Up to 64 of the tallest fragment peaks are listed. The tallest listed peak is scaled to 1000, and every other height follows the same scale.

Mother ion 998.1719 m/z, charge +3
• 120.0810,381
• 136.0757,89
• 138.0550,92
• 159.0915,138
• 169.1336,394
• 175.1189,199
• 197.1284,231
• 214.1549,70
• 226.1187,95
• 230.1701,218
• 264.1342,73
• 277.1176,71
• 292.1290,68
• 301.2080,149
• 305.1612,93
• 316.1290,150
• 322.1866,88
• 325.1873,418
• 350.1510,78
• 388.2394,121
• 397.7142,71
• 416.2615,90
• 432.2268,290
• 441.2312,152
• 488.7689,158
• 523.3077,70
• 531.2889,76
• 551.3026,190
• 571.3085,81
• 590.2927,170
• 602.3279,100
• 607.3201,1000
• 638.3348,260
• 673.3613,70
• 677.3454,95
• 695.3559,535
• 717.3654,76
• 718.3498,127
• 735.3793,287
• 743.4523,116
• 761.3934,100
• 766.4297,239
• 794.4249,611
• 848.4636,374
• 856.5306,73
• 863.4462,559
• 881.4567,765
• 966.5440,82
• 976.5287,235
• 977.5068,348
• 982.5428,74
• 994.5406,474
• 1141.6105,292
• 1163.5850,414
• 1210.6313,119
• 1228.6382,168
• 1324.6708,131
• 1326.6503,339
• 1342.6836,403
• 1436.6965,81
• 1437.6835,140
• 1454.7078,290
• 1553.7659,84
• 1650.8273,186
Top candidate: [TMT6plex]-ASYSGVSLFSNPVQYWEIQPSTFR, 99%
Calculated mass: 2991.4970 Da
Error: -1.0 ppm
Explained intensity: 88%
Ion assignments: F immonium = 120.0810, Y immonium = 136.0757, W immonium = 159.0915, int(PV-CO) = 169.1336, y1 = 175.1189, int(PV) = 197.1284, int(QP) = 226.1187, tag ion = 230.1701, int(QY-CO) = 264.1342, int(QY) = 292.1290, b1 = 301.2080, y2-NH3 = 305.1612, int(WE) = 316.1290, y2 = 322.1866, int(PVQ) = 325.1873, int(YW) = 350.1510, b2 = 388.2394, a3 = 523.3077, b3 = 551.3026, y5-NH3 = 590.2927, y5 = 607.3201, b4 = 638.3348, b5-H2O = 677.3454, b5 = 695.3559, y6-H2O = 717.3654, y6-NH3 = 718.3498, y6 = 735.3793, a6 = 766.4297, b6 = 794.4249, y7 = 848.4636, b7-H2O = 863.4462, b7 = 881.4567, a8 = 966.5440, b8-H2O = 976.5287, y8 = 977.5068, b8 = 994.5406, b9 = 1141.6105, y9 = 1163.5850, b10-H2O = 1210.6313, b10 = 1228.6382, b11-H2O = 1324.6708, y10 = 1326.6503, b11 = 1342.6836, y11-H2O = 1436.6965, y11-NH3 = 1437.6835, y11 = 1454.7078, y12 = 1553.7659, y13 = 1650.8273

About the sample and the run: The sample derives from Homo sapiens. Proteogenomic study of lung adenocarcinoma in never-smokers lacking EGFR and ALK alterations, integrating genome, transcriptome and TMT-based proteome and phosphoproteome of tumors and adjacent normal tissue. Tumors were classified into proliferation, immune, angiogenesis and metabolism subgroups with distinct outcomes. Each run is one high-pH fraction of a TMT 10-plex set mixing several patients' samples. Sample conditions: material: lung tissue; clinical group: never-smoker lung adenocarcinoma without EGFR or ALK alteration; extract: tryptic peptides, high-pH reversed-phase fraction, global proteome; fraction: 2. Enzyme: trypsin. The peptide ions were fragmented by HCD; the mass spectrometer was Q Exactive.